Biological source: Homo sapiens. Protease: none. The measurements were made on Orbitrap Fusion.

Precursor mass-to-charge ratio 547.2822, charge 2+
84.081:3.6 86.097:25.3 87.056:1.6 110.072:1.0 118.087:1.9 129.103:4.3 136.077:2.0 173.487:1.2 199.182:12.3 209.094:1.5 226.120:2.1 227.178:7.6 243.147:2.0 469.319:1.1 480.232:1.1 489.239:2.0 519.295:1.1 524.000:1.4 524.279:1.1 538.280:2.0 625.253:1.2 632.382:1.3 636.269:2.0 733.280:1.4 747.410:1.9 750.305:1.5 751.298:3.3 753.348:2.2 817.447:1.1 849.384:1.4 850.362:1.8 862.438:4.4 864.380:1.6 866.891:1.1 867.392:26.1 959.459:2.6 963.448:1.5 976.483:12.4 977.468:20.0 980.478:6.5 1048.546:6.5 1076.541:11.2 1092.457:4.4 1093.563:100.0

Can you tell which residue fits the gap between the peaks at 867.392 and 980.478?
The residue mass of leucine or isoleucine (L/I) is 113.084, which matches the gap of 113.086.

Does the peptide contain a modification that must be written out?
None.

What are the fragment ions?
118.087 [y1 +V] | 625.253 [y5] | 753.348 [y6 +K] | 867.392 [y7 +N] | 980.478 [y8 +L] | 227.178 [b2 +IL] | 469.319 [b4 +NK] | 632.382 [b5 +Y] | 747.410 [b6 +D] | 862.438 [b7 +D] | 976.483 [b8 +N] | 849.384 [y7-H2O] | 850.362 [y7-NH3] | 963.448 [y8-NH3] | 959.459 [b8-NH3] | 480.232 [b8-NH3^2+] | 199.182 [a2] | 538.280 [precursor-H2O^2+] | 1093.563 [precursor] | 519.295 [int LNKY] | 84.081 [immonium K-NH3] | 86.097 [immonium L/I] | 87.056 [immonium N] | 136.077 [immonium Y]

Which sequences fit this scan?
* ILNKYDDNV [0.99]

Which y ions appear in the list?
y1, y5, y6, y7 and y8.

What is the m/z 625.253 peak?
Assignment for m/z 625.253: y5, i.e. the last 5 residues (YDDNV), charge 1+.

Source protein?
AH receptor-interacting protein (AIP, O00170), residues 257 to 265.

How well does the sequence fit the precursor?
Calc. m/z 547.2798, error +4.3 ppm.